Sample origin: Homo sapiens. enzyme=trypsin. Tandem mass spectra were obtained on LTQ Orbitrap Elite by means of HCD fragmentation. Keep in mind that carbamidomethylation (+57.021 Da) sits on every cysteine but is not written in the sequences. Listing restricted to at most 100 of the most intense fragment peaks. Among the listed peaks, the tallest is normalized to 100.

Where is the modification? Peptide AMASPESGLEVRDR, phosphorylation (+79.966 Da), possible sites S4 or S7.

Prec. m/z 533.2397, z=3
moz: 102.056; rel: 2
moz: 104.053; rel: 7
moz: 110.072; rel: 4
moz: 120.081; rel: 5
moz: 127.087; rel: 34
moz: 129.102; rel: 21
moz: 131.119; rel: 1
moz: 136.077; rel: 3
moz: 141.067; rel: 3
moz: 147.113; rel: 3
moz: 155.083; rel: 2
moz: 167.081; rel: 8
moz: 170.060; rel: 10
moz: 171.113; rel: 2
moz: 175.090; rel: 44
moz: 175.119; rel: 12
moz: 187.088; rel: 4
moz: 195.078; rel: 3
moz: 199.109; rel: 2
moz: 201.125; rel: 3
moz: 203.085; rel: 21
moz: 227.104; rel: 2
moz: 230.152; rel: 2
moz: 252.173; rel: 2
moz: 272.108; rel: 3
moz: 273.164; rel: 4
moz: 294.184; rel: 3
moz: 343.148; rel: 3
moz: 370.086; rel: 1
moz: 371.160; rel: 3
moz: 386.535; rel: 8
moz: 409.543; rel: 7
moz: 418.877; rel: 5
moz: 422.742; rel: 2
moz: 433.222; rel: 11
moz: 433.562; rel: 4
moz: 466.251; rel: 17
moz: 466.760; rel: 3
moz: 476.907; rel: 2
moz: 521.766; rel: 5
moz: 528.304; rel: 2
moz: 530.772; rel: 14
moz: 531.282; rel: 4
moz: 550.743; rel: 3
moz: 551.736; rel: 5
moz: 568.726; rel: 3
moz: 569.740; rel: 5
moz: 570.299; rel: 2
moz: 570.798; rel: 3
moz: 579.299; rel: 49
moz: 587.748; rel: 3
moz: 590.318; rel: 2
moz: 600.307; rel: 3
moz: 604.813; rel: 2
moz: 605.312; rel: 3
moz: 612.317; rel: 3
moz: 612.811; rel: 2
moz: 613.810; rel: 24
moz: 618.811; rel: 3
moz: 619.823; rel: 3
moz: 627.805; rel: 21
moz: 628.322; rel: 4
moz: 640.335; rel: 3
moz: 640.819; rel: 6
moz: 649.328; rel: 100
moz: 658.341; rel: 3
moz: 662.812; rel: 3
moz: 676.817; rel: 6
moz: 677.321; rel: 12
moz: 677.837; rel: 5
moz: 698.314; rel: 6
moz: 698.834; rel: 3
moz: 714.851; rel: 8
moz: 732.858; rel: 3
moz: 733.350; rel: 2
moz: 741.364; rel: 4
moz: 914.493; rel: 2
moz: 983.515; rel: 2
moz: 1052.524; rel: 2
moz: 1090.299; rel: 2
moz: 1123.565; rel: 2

The signal assigned to y8++ at 466.251, y9++ at 530.772 and y10++ at 579.299 is compatible with S4 and not with S7. Modification site S4, peptide AMAS[Phospho]PESGLEVRDR.

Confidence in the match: near certain
Ion assignments: 649.328 y12-H3PO4++, 579.299 y10++, 175.090 a2, 613.810 y11-H3PO4++, 203.085 b2, 466.251 y8++, 530.772 y9++, 175.119 y1, 714.851 y13-H3PO4++, 104.053 imm. M, 698.314 y12++, 521.766 y9-H2O++, 273.164 y4++, 171.113 internal GL, 227.104 internal PE, 199.109 internal PE-CO, 570.299 y10-H2O++, 102.056 imm. E, 370.086 internal MAS[Phospho]